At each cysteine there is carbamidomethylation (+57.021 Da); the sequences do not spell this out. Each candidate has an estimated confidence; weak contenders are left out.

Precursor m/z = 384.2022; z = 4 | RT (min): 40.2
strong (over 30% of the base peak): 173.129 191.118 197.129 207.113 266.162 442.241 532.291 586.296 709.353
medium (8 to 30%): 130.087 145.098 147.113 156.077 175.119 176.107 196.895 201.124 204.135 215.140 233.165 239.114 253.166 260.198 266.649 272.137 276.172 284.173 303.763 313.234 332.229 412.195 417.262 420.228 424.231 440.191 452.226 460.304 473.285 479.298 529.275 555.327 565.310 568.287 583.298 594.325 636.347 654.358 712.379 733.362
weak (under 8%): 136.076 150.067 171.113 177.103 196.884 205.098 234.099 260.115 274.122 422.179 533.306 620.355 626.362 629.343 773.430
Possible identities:
- FLRDPTAFGSGTHK, 99%
Formula: C69H104N20O20
Calculated monoisotopic mass: 1532.7736 Da
Error: +4.0 ppm
Backbone bonds with an ion: 9 of 13
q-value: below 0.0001
Protein's organism: Equus caballus
Residues the ladder does not order: F1-R3, T6-A7, G11-T12
Matched peaks: {"130.087": "y1-NH3", "147.113": "y1", "233.165": "a2", "266.162": "y2-H2O", "266.649": "b4++", "284.173": "y2", "417.262": "b3", "424.231": "y4-H2O", "442.241": "y4", "529.275": "y5", "532.291": "b4", "568.287": "y6-H2O", "586.296": "y6", "629.343": "b5", "712.379": "b6-H2O", "733.362": "y7"}

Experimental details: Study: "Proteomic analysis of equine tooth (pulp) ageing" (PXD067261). Biological source: Equus caballus. Label-free proteomics of horse cheek tooth dental pulp to characterise protein changes with ageing and dental disease. Teeth came from mature adult, old healthy and diseased (apical infection) horses, with old healthy teeth as age-matched controls for disease. Experimental condition: material: dental pulp of cheek tooth; extract: guanidine hydrochloride extract. Digestion: trypsin. Measured on Q Exactive HF.